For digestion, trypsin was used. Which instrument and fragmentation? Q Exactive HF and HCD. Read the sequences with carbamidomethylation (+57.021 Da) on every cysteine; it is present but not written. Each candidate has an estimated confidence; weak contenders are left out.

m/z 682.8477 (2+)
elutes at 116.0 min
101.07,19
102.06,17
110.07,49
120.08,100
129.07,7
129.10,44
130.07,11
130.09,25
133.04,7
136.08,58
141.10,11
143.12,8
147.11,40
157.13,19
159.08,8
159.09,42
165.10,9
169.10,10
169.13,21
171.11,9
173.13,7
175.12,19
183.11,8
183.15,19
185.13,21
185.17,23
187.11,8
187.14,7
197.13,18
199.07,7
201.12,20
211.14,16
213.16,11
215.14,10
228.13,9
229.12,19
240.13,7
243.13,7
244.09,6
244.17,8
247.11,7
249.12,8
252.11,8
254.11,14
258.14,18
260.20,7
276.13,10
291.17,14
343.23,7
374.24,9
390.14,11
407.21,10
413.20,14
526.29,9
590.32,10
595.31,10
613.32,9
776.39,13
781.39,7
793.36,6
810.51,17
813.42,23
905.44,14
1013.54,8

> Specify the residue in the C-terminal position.
K (lysine).

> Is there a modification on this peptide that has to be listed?
No, nothing to report.

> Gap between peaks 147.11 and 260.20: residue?
It works out to 113.09, which fits leucine or isoleucine (L/I) (residue mass 113.08).

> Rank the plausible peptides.
IAFQEWSENLK
Posterior probability: 99%
Next best: nothing close

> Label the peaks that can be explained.
- y1 +K, 147.11
- y2 +L, 260.20
- y3 +N, 374.24
- y5 +SE, 590.32
- y6 +W, 776.39
- y7 +E, 905.44
- b2 +IA, 185.13
- y1-H2O, 129.10
- y1-NH3, 130.09
- a2, 157.13
- Imm-Q, 101.07
- Imm-E, 102.06
- Imm-F, 120.08
- Imm-W, 159.09

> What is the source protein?
HECT domain-containing protein (herc-1, Q9BL11, Caenorhabditis elegans), residues 469 to 479.

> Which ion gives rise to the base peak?
That peak, m/z 120.08, is Imm-F: the immonium ion of phenylalanine.

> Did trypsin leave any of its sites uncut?
None present.

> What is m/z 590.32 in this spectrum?
m/z 590.32 is due to y5, that is, the last 5 residues (SENLK), charge 1+.